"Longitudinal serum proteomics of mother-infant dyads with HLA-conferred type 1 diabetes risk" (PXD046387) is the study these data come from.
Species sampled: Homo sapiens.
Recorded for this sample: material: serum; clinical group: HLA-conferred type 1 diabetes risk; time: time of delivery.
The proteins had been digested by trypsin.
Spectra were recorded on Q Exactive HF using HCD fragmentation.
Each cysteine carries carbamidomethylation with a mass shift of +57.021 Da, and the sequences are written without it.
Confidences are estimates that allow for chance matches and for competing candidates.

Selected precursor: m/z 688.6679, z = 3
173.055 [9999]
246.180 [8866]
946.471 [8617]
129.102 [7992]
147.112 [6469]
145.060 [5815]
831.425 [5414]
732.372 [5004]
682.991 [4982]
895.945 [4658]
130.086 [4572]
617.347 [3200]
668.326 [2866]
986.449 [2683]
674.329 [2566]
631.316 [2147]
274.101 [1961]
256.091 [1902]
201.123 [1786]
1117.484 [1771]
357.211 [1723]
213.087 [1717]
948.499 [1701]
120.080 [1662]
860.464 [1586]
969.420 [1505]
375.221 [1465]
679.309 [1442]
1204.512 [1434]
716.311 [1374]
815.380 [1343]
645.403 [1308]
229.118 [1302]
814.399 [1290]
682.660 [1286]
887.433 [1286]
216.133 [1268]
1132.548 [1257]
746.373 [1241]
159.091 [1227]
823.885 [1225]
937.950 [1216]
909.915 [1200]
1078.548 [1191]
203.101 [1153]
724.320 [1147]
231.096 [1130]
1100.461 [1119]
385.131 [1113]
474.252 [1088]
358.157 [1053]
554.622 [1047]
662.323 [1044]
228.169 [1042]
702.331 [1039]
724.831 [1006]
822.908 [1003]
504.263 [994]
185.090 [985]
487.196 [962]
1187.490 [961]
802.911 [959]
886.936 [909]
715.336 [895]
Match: [+43.0058]-ETEGLRQEMSKDLEEVK 90%
PTMs: carbamylation on the N-terminus; Molecular formula: C84H142N24O34S; Precursor error: -1.1 ppm; Matched intensity: 85%; Protein's organism: Homo sapiens; Order taken from the database: Q7-E8
Assignments: b1 173.055 | y2 246.180 | y16^2 946.471 | y1-18 129.102 | y1 147.112 | a1 145.060 | y14^2 831.425 | y6 732.372 | p-17^3 682.991 | y15^2 895.945 | y1-17 130.086 | y5 617.347 | y11^2 668.326 | b8 986.449 | y16^3 631.316 | b2 274.101 | b2-18 256.091 | internal DL-28 201.123 | b9 1117.484 | y3-18 357.211 | internal TE-18 213.087 | y7 860.464 | b8-17 969.420 | y3 375.221 | b10 1204.512 | internal DL 229.118 | p-18^3 682.660 | y15-17^2 887.433 | internal SK 216.133 | y12^2 746.373 | y16-17^2 937.950 | b15^2 909.915 | y9 1078.548 | internal TE-28 203.101 | b12^2 724.320 | internal TE 231.096 | b9-17 1100.461 | b3-18 385.131 | y8^2 474.252 | internal DLE 358.157 | y14^3 554.622 | y2-18 228.169 | y14-17^2 822.908 | y4 504.263 | b10-17 1187.490 | y13^2 802.911 | y15-18^2 886.936